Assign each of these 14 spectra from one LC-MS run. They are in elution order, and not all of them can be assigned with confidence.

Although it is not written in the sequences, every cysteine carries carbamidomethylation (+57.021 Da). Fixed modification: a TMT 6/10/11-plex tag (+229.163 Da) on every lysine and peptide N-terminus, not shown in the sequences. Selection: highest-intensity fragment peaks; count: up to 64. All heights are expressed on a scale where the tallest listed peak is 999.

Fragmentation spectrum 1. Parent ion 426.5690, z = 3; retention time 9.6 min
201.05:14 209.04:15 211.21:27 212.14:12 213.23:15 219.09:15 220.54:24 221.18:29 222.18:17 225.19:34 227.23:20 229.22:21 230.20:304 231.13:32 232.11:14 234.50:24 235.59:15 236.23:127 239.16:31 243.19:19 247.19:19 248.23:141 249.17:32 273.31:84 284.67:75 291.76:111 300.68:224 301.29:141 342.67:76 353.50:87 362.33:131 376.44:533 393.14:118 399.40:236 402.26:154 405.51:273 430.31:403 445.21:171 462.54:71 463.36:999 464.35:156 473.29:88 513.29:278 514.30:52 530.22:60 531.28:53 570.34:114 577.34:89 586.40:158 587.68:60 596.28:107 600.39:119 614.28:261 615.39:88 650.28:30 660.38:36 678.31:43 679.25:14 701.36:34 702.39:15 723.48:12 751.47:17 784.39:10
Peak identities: 376.44 = y1 +K | 463.36 = y2 +S | 600.39 = y3 +H | 300.68 = y3 2+ | 701.36 = y4 +T | 301.29 = b1 +A | 430.31 = b2 +E | 577.34 = b3 +M[Oxidation] | 678.31 = b4 +T | 660.38 = b4-H2O | 399.40 = b5-H2O 2+ | 273.31 = a1 | 402.26 = a2 | 464.35 = y2 M+1 | 679.25 = b4 M+1 | 702.39 = y4 M+1
Peptide: AEM[Oxidation]THSK (prob. 0.99)
Calculated monoisotopic mass: 1276.6851 Da; Protein match: Epithelial cell adhesion molecule (Epcam, Q99JW5); Taxon: Mus musculus; Neutral mass: 1276.685 Da

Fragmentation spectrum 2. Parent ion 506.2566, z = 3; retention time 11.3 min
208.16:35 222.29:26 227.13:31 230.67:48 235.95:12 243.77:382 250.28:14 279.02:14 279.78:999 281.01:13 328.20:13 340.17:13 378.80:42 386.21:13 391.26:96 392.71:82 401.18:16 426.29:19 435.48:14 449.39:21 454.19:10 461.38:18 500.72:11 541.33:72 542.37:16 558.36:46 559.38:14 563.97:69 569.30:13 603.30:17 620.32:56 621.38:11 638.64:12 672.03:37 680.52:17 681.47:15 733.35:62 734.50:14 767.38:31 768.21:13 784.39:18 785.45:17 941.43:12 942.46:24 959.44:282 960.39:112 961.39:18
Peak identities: 391.26 = y3 +TDR | 620.32 = y5 +ND | 733.35 = y6 +L | 959.44 = y8 +PE | 222.29 = b2 2+ +RG | 558.36 = b3 +D | 279.78 = b3 2+ | 392.71 = b5 2+ +PE | 449.39 = b6 2+ +L | 563.97 = b8 2+ +ND | 672.03 = b10 2+ +TD | 942.46 = y8-NH3 | 541.33 = b3-NH3 | 767.38 = b5-NH3 | 542.37 = b3-NH3 M+1 | 559.38 = b3 M+1 | 621.38 = y5 M+1 | 734.50 = y6 M+1 | 768.21 = b5-NH3 M+1 | 960.39 = y8 M+1
Peptide: RGDPELNDTDR (prob. 0.99)
Calculated monoisotopic mass: 1515.7480 Da; Protein match: Lactase/phlorizin hydrolase (Lct, F8VPT3); Taxon: Mus musculus; Neutral mass: 1515.748 Da

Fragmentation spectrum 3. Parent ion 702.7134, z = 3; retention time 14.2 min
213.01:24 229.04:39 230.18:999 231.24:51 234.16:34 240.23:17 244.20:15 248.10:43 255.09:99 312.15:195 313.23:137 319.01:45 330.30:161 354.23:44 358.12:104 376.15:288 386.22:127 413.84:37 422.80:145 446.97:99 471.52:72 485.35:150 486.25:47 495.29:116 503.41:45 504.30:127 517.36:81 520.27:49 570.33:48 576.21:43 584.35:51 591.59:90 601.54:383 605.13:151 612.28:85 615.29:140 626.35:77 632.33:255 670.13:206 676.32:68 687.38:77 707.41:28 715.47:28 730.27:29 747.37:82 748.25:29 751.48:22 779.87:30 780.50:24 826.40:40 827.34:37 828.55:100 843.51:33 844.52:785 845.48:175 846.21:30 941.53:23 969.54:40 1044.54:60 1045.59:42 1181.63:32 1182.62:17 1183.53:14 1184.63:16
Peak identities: 312.15 = y4 2+ | 632.33 = y10 2+ | 747.37 = b5 | 844.52 = b6 +P | 422.80 = b6 2+ | 601.54 = b9 2+ +QQT | 826.40 = b6-H2O | 748.25 = b5 M+1 | 845.48 = b6 M+1
Peptide: M[Oxidation]AEGLPQQTLLGQRYR (prob. 0.40); anything else (prob. 0.60)
Neutral mass: 2105.118 Da

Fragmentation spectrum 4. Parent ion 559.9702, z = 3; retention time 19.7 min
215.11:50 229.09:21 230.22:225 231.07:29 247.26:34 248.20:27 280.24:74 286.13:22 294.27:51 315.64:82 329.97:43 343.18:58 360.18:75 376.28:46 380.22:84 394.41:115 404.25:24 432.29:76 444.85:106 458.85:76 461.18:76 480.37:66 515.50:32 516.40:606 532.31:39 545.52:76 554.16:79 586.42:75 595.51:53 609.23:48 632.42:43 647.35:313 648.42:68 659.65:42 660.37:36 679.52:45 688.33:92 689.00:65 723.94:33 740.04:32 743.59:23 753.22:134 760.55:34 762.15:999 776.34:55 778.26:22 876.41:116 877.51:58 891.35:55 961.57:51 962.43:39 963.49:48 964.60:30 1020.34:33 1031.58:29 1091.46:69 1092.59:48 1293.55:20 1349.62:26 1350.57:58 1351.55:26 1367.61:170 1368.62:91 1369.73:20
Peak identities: 360.18 = y4 | 461.18 = y5 +T | 647.35 = y6 +W | 762.15 = y7 +D | 891.35 = y8 +E | 1020.34 = y9 +E | 1091.46 = y10 +A | 294.27 = b1 2+ +K | 394.41 = b3 2+ +AE | 458.85 = b4 2+ +E | 1031.58 = b5 +D | 516.40 = b5 2+ | 609.23 = b6 2+ +W | 688.33 = b8 2+ +TG | 723.94 = b9 2+ +A | 215.11 = y2-NH3 | 286.13 = y3-NH3 | 343.18 = y4-NH3 | 315.64 = y6-NH3 2+ or y6-H2O 2+ | 648.42 = y6 M+1 | 1092.59 = y10 M+1
Peptide: KAEEDWTGAGR (prob. 0.99)
Calculated monoisotopic mass: 1676.8888 Da; Neutral mass: 1676.889 Da

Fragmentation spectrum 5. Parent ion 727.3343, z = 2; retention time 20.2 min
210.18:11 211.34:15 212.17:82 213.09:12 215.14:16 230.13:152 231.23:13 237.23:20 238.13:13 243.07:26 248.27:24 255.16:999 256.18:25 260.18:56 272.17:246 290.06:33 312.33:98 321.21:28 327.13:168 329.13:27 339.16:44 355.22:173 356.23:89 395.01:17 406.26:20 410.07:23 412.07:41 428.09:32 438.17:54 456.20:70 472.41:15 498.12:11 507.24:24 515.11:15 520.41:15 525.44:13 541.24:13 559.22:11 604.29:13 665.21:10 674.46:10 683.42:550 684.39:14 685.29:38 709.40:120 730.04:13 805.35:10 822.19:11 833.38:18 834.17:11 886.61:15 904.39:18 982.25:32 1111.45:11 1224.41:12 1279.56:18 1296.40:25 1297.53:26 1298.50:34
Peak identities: 290.06 = y2 +DR | 982.25 = y9 | 272.17 = y2-H2O
Peptide: LECGGSAMEDR (prob. 0.90)
Calculated monoisotopic mass: 1452.6540 Da; Protein match: Retinaldehyde dehydrogenase 3 (Aldh1a3, Q9JHW9); Taxon: Mus musculus; Neutral mass: 1452.654 Da

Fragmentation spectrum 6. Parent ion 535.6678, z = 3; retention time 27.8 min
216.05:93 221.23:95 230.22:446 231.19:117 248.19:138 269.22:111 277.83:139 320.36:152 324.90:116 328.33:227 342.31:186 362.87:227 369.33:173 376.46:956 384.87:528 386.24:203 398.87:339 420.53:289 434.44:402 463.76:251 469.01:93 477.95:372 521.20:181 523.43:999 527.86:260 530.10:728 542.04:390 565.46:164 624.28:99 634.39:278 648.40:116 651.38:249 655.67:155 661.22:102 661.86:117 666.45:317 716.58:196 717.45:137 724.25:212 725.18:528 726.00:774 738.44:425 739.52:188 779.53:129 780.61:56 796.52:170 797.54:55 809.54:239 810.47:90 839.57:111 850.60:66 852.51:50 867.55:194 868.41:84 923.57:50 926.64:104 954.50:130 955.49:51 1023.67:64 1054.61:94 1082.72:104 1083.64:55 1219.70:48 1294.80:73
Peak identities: 376.46 = y1 +K | 523.43 = y2 +F | 651.38 = y3 +Q | 738.44 = y4 +S | 809.54 = y5 +A | 1023.67 = y7 +TL | 1219.70 = y9 +PV | 386.24 = b1 +R | 342.31 = b4 2+ +PVT | 796.52 = b5 +L | 398.87 = b5 2+ | 867.55 = b6 +A | 434.44 = b6 2+ | 954.50 = b7 +S | 477.95 = b7 2+ | 1082.72 = b8 +Q | 542.04 = b8 2+ | 634.39 = y3-NH3 | 565.46 = b3-NH3 | 666.45 = b4-NH3 | 779.53 = b5-NH3 | 850.60 = b6-NH3 | 469.01 = b7-H2O 2+ | 739.52 = y4 M+1 | 780.61 = b5-NH3 M+1 | 797.54 = b5 M+1 | 810.47 = y5 M+1 | 868.41 = b6 M+1 | 955.49 = b7 M+1 | 1083.64 = b8 M+1
Peptide: RPVTLASQFK (prob. 0.99)
Calculated monoisotopic mass: 1603.9816 Da; Protein match: Unconventional myosin-VIIb (Myo7b, Q99MZ6); Taxon: Mus musculus; Neutral mass: 1603.982 Da

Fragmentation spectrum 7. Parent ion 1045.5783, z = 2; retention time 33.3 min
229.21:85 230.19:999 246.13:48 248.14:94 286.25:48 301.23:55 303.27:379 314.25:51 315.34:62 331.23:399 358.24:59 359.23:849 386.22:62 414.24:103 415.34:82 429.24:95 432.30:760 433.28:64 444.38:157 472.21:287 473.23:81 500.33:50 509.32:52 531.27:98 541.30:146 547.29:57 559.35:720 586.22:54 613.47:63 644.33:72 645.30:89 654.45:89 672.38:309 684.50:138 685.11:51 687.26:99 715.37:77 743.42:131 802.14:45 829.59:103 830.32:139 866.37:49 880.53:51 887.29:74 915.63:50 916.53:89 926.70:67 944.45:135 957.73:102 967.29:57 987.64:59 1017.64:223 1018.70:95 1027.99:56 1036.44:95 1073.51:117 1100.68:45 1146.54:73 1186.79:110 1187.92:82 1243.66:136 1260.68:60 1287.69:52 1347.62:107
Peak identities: 246.13 = y2 +AR | 303.27 = y3 +G | 432.30 = y4 +E | 547.29 = y5 +D | 1017.64 = y7 +LK | 509.32 = y7 2+ | 1146.54 = y8 +E | 1260.68 = y9 +N | 1347.62 = y10 +S | 866.37 = y14 2+ | 359.23 = b1 +E | 472.21 = b2 +L | 559.35 = b3 +S | 672.38 = b4 +L | 743.42 = b5 +A | 830.32 = b6 +S | 944.45 = b7 +N | 1073.51 = b8 +E | 1186.79 = b9 +L | 229.21 = y2-NH3 | 286.25 = y3-NH3 | 414.24 = y4-H2O | 1243.66 = y9-NH3 | 541.30 = b3-H2O | 654.45 = b4-H2O | 331.23 = a1 | 444.38 = a2 | 531.27 = a3 | 644.33 = a4 | 715.37 = a5 | 916.53 = a7 | 1036.44 = prec-H2O 2+ | 433.28 = y4 M+1 | 473.23 = b2 M+1 | 1018.70 = y7 M+1 | 1187.92 = b9 M+1
Peptide: ELSLASNELKDEGAR (prob. 0.99)
Calculated monoisotopic mass: 2089.1421 Da; Protein match: Ribonuclease inhibitor (Rnh1, Q91VI7); Taxon: Mus musculus; Neutral mass: 2089.142 Da

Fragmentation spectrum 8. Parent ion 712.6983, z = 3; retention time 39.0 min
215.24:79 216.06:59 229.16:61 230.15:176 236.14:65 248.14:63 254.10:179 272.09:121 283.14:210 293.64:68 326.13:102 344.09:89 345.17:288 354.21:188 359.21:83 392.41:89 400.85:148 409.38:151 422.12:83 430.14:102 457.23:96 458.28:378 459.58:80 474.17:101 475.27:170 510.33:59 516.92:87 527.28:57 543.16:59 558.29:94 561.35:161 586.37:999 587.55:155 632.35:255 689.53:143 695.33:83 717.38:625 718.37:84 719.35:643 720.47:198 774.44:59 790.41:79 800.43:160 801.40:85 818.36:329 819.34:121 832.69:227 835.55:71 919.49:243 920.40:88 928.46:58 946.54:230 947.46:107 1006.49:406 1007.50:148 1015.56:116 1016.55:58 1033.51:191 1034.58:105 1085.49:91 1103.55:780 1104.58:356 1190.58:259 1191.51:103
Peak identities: 474.17 = y4 | 561.35 = y5 +S | 632.35 = y6 +A | 719.35 = y7 +S | 919.49 = y9 +SL | 1006.49 = y10 +S | 1103.55 = y11 +P | 1190.58 = y12 +S | 345.17 = b1 +D | 458.28 = b2 +I | 586.37 = b3 +Q | 293.64 = b3 2+ | 717.38 = b4 +M | 818.36 = b5 +T | 946.54 = b6 +Q | 1033.51 = b7 +S | 457.23 = y4-NH3 | 800.43 = b5-H2O | 928.46 = b6-H2O | 1015.56 = b7-H2O | 558.29 = a3 | 790.41 = a5 | 587.55 = b3 M+1 | 718.37 = b4 M+1 | 720.47 = y7 M+1 | 819.34 = b5 M+1 | 920.40 = y9 M+1 | 947.46 = b6 M+1 | 1007.50 = y10 M+1 | 1034.58 = b7 M+1 | 1104.58 = y11 M+1 | 1191.51 = y12 M+1
Peptide: DIQMTQSPSSLSASLGER (prob. 0.99)
Calculated monoisotopic mass: 2135.0731 Da; Neutral mass: 2135.073 Da

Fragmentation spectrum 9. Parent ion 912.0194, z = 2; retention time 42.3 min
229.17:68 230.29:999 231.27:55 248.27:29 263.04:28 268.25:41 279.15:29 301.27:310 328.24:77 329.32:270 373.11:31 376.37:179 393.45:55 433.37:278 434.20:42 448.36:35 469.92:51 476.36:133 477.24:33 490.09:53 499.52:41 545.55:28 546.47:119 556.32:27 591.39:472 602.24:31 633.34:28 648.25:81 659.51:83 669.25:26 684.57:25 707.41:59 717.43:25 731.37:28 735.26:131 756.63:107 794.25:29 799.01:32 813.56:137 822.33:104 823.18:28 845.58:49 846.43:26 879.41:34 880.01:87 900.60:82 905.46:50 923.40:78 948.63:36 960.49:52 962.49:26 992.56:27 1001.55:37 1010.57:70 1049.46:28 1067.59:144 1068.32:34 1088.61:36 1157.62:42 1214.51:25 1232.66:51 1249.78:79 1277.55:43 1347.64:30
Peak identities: 376.37 = y1 +K | 433.37 = y2 +G | 546.47 = y3 +L | 659.51 = y4 +L | 756.63 = y5 +P | 813.56 = y6 +G | 900.60 = y7 +S | 1088.61 = y9 +ST | 1232.66 = y11 +GS | 329.32 = b1 +V | 476.36 = b2 +F | 591.39 = b3 +D | 648.25 = b4 +G | 735.26 = b5 +S | 822.33 = b6 +S | 923.40 = b7 +T | 1010.57 = b8 +S | 1067.59 = b9 +G | 717.43 = b5-H2O | 905.46 = b7-H2O | 992.56 = b8-H2O | 301.27 = a1 | 448.36 = a2 | 707.41 = a5 | 434.20 = y2 M+1 | 477.24 = b2 M+1 | 823.18 = b6 M+1
Peptide: VFDGSSTSGPLLGK (prob. 0.99)
Calculated monoisotopic mass: 1822.0242 Da; Protein match: CUB and zona pellucida-like domain-containing protein 1 (Cuzd1, P70412); Taxon: Mus musculus; Neutral mass: 1822.024 Da

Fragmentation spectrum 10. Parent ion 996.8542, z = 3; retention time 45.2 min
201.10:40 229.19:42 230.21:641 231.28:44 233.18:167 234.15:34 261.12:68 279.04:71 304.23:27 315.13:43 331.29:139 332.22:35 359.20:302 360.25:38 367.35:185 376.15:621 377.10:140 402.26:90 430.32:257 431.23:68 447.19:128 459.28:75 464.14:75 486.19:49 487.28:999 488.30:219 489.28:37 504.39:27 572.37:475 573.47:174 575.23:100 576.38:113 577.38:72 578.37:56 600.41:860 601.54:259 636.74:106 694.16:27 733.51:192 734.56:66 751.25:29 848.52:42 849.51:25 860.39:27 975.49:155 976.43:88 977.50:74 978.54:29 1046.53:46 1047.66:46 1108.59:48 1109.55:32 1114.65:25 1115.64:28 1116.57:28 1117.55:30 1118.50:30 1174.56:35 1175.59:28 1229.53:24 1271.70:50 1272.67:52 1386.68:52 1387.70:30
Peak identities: 376.15 = y1 +K | 733.51 = y2 +K | 367.35 = y2 2+ | 848.52 = y3 +D | 1108.59 = y5 +ME | 1271.70 = y6 +Y | 1386.68 = y7 +D | 359.20 = b1 +E | 430.32 = b2 +A | 487.28 = b3 +G | 600.41 = b4 +I | 860.39 = b6 +PY | 975.49 = b7 +D | 1046.53 = b8 +A | 1174.56 = b9 +Q | 331.29 = a1 | 402.26 = a2 | 459.28 = a3 | 572.37 = a4 or y10 3+ | 360.25 = b1 M+1 | 377.10 = y1 M+1 | 431.23 = b2 M+1 | 488.30 = b3 M+1 | 601.54 = b4 M+1 | 734.56 = y2 M+1 | 976.43 = b7 M+1 | 1109.55 = y5 M+1 | 1175.59 = b9 M+1 | 1387.70 = y7 M+1
Peptide: EAGIPYDAQVTDIDYMEDKK (prob. 0.99)
Calculated monoisotopic mass: 2987.5406 Da; Protein match: Sucrase-isomaltase, intestinal (Sis, F8VQM5); Taxon: Mus musculus; Neutral mass: 2987.541 Da

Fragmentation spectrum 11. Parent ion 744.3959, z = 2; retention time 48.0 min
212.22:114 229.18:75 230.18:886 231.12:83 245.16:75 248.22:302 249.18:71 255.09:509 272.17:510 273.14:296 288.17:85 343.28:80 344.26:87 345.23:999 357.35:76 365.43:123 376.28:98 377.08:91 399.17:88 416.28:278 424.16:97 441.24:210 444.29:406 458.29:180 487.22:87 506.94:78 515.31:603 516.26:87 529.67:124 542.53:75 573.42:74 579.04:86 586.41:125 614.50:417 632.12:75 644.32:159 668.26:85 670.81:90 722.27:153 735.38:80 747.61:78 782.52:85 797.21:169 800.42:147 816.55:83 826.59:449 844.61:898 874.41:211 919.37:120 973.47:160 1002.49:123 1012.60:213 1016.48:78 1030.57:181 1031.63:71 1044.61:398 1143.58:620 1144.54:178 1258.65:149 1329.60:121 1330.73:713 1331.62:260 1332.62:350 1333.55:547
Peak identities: 272.17 = y2 +PR | 458.29 = y3 +W | 644.32 = y4 +W | 874.41 = y6 +ET | 973.47 = y7 +V | 1044.61 = y8 +A | 1143.58 = y9 +V | 345.23 = b1 +D | 444.29 = b2 +V | 515.31 = b3 +A | 614.50 = b4 +V | 844.61 = b6 +ET | 1030.57 = b7 +W | 441.24 = y3-NH3 | 1012.60 = b7-H2O | 416.28 = a2 | 586.41 = a4 | 487.22 = y7 2+ or a3 | 735.38 = prec-H2O 2+ | 516.26 = b3 M+1 | 1031.63 = b7 M+1 | 1144.54 = y9 M+1
Peptide: DVAVETWWPR (prob. 0.99)
Calculated monoisotopic mass: 1486.7772 Da; Protein match: Beta-mannosidase (Manba, Q8K2I4); Taxon: Mus musculus; Neutral mass: 1486.777 Da

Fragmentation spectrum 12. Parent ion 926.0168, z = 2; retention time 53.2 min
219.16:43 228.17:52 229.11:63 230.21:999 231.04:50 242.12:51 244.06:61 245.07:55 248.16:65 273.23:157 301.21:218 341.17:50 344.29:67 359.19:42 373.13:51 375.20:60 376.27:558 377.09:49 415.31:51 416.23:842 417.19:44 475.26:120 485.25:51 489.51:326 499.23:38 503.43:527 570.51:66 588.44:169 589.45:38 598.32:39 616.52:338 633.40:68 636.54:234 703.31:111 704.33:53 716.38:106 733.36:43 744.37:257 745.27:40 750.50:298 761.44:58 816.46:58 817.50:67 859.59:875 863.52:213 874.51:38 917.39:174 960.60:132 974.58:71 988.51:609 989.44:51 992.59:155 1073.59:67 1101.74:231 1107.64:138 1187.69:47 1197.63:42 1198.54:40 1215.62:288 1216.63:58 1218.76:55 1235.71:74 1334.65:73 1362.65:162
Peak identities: 376.27 = y1 +K | 489.51 = y2 +L | 636.54 = y3 +F | 750.50 = y4 +N | 863.52 = y5 +I | 992.59 = y6 +E | 1107.64 = y7 +D | 1235.71 = y8 +Q | 301.21 = b1 +A | 416.23 = b2 +D | 503.43 = b3 +S | 616.52 = b4 +L | 744.37 = b5 +Q | 859.59 = b6 +D | 988.51 = b7 +E | 1101.74 = b8 +I | 1215.62 = b9 +N | 1362.65 = b10 +F | 359.19 = y1-NH3 | 974.58 = y6-H2O | 1218.76 = y8-NH3 | 485.25 = b3-H2O | 598.32 = b4-H2O | 1197.63 = b9-H2O | 273.23 = a1 | 475.26 = a3 | 588.44 = a4 | 716.38 = a5 | 1073.59 = a8 | 1187.69 = a9 | 1334.65 = a10 | 377.09 = y1 M+1 | 417.19 = b2 M+1 | 745.27 = b5 M+1 | 989.44 = b7 M+1 | 1216.63 = b9 M+1
Peptide: ADSLQDEINFLK (prob. 0.99)
Calculated monoisotopic mass: 1850.0191 Da; Protein match: Keratin, type II cytoskeletal 7 (Krt7, Q9DCV7); Taxon: Mus musculus; Neutral mass: 1850.019 Da

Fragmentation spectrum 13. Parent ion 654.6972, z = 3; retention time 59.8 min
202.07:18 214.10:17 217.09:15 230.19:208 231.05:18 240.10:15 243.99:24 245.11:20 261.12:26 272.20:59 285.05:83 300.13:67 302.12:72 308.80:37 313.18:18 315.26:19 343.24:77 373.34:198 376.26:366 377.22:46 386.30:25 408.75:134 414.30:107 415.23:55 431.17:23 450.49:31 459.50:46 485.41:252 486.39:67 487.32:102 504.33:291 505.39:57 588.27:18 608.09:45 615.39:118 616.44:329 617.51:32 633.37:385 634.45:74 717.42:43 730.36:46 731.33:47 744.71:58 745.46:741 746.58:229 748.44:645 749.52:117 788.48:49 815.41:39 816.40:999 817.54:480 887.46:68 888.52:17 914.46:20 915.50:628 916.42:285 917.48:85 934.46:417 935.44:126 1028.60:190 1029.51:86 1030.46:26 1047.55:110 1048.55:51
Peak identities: 376.26 = y1 +K | 504.33 = y2 +Q | 633.37 = y3 +E | 748.44 = y4 +D | 934.46 = y5 +W | 1047.55 = y6 +L | 343.24 = b1 +L | 414.30 = b2 +A | 485.41 = b3 +A | 616.44 = b4 +M | 745.46 = b5 +E | 373.34 = b5 2+ | 816.40 = b6 +A | 408.75 = b6 2+ | 915.50 = b7 +V | 1028.60 = b8 +L | 608.09 = b9 2+ +W | 487.32 = y2-NH3 | 615.39 = y3-H2O | 731.33 = y4-NH3 | 386.30 = a2 | 717.42 = a5 | 377.22 = y1 M+1 | 505.39 = y2 M+1 | 617.51 = b4 M+1 | 634.45 = y3 M+1 | 746.58 = b5 M+1 | 749.52 = y4 M+1 | 817.54 = b6 M+1 | 935.44 = y5 M+1 | 1029.51 = b8 M+1 | 1048.55 = y6 M+1
Peptide: LAAMEAVLWDEQK (prob. 0.99)
Calculated monoisotopic mass: 1961.0698 Da; Protein match: Trehalase (Treh, Q9JLT2); Taxon: Mus musculus; Neutral mass: 1961.070 Da

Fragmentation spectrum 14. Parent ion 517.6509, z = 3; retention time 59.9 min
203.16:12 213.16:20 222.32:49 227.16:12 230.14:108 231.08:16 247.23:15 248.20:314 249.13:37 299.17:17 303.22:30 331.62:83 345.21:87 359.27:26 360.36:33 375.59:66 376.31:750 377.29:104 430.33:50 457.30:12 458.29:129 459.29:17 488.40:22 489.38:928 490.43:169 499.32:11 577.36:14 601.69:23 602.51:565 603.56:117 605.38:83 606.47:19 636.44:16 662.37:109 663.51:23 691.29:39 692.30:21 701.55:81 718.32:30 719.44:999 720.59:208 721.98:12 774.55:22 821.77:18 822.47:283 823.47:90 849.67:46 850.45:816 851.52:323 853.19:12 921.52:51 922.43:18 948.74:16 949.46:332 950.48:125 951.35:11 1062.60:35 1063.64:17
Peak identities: 376.31 = y1 +K | 489.38 = y2 +L | 602.51 = y3 +L | 701.55 = y4 +V | 345.21 = b1 +D | 458.29 = b2 +I | 605.38 = b3 +F | 303.22 = b3 2+ | 662.37 = b4 +G | 331.62 = b4 2+ | 719.44 = b5 +G | 360.36 = b5 2+ | 850.45 = b6 +M | 949.46 = b7 +V | 1062.60 = b8 +L | 359.27 = y1-NH3 | 430.33 = a2 | 822.47 = a6 | 377.29 = y1 M+1 | 459.29 = b2 M+1 | 490.43 = y2 M+1 | 603.56 = y3 M+1 | 606.47 = b3 M+1 | 663.51 = b4 M+1 | 720.59 = b5 M+1 | 851.52 = b6 M+1 | 950.48 = b7 M+1 | 1063.64 = b8 M+1
Peptide: DIFGGMVLLK (prob. 0.99)
Calculated monoisotopic mass: 1549.9308 Da; Protein match: Long-chain fatty acid transport protein 4 (Slc27a4, Q91VE0); Taxon: Mus musculus; Neutral mass: 1549.931 Da

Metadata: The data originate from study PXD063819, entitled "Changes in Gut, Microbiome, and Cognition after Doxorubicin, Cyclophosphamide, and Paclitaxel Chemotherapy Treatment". Organism of origin: Mus musculus. Enzyme used for proteolysis: trypsin. The experiment used Orbitrap Eclipse as its mass spectrometer. Fragment tolerance: 0.5 m/z.